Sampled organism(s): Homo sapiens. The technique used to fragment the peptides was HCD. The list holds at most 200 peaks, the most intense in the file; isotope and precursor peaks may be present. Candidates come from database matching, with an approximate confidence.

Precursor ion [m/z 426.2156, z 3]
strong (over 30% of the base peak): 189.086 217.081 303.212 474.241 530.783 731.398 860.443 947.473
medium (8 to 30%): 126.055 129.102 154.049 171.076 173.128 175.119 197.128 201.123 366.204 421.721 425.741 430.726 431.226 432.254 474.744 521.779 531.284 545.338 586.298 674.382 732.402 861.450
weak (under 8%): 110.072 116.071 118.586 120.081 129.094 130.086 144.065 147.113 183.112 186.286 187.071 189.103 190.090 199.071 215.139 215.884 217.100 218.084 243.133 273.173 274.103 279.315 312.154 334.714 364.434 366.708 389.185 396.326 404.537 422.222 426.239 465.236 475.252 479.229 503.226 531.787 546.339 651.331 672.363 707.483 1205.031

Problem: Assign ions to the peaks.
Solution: 175.119 y1 +R, 303.212 y2 +K, 432.254 y3 +E, 545.338 y4 +L, 273.173 y4^2+, 674.382 y5 +E, 731.398 y6 +G, 366.204 y6^2+, 860.443 y7 +E, 430.726 y7^2+, 947.473 y8 +S, 474.241 y8^2+, 530.783 y9^2+ +L, 217.081 b2 +SE, 421.721 y7-H2O^2+, 465.236 y8-H2O^2+, 521.779 y9-H2O^2+, 586.298 y10-H2O^2+, 199.071 b2-H2O, 312.154 b3-H2O, 189.086 a2, 173.128 internal-LS-CO, 183.112 internal-LS-H2O, 187.071 internal-EG, 201.123 internal-LS, 215.139 internal-EL-CO, 243.133 internal-EL, 274.103 internal-SEG, 190.090 a2 M+1, 218.084 b2 M+1, 366.708 y6^2+ M+1, 422.222 y7-H2O^2+ M+1, 431.226 y7^2+ M+1, 474.744 y8^2+ M+1, 531.284 y9^2+ M+1, 531.787 y9^2+ M+2, 546.339 y4 M+1, 732.402 y6 M+1, 861.450 y7 M+1

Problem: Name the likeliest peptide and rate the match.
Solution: SELSEGELEKR - 99%

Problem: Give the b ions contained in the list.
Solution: b2.

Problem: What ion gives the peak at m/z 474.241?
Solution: At m/z 474.241: y8^2+, corresponding to the last 8 residues (SEGELEKR), charge 2+.

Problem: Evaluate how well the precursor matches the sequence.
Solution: The calculated m/z equals 426.2175; accordingly, the error equals -4.4 ppm.